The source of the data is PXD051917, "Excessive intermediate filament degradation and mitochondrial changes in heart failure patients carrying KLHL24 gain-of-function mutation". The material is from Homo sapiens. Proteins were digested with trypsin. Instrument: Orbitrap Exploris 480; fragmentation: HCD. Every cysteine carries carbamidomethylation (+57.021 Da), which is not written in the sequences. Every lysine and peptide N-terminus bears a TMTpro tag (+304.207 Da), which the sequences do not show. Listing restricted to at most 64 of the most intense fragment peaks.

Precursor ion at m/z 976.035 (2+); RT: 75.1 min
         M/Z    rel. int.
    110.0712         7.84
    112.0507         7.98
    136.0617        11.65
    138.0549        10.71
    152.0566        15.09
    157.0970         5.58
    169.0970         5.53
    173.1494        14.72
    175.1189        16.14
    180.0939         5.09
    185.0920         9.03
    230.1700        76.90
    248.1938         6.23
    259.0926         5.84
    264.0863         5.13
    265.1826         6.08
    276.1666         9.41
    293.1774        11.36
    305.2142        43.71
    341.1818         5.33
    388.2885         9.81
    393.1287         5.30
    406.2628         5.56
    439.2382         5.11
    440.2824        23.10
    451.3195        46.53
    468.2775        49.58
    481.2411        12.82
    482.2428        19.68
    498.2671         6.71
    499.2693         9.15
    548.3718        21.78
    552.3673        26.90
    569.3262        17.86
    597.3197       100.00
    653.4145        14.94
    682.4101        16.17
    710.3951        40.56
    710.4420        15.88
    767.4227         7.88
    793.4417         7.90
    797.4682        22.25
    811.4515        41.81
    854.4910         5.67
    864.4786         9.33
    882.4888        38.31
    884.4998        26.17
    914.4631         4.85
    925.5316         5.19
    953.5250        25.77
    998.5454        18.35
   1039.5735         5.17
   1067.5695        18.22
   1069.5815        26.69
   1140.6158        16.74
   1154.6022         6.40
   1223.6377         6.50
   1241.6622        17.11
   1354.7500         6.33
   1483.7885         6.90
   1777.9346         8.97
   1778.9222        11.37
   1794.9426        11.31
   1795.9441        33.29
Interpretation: YEITAANSSGTTK (firm, 99%)
Modified residues: only the fixed ones; Chemical formula: C72[13C]14H141N17[15N]4O29; Matched intensity: 59%; Backbone bonds with an ion: 12 of 12; Protein: Titin (TTN, Q8WZ42); Organism: Homo sapiens; Observed mass: 1950.055 Da
Peak assignments:
597.3197 → b(2)
468.2775 → b(1)
451.3195 → y(1)
305.2142 → tag ion
811.4515 → b(4)
882.4888 → b(5)
552.3673 → y(2)
1069.5815 → y(8)
884.4998 → y(6)
953.5250 → b(6)
440.2824 → a(1)
797.4682 → y(5)
998.5454 → y(7)
1067.5695 → b(7)
569.3262 → a(2)
1241.6622 → y(10)
1140.6158 → y(9)
682.4101 → a(3)
710.4420 → y(4)
653.4145 → y(3)
864.4786 → b(5)-H2O
793.4417 → b(4)-H2O
1483.7885 → y(12)
1154.6022 → b(8)
1354.7500 → y(11)
854.4910 → a(5)
925.5316 → a(6)
1039.5735 → a(7)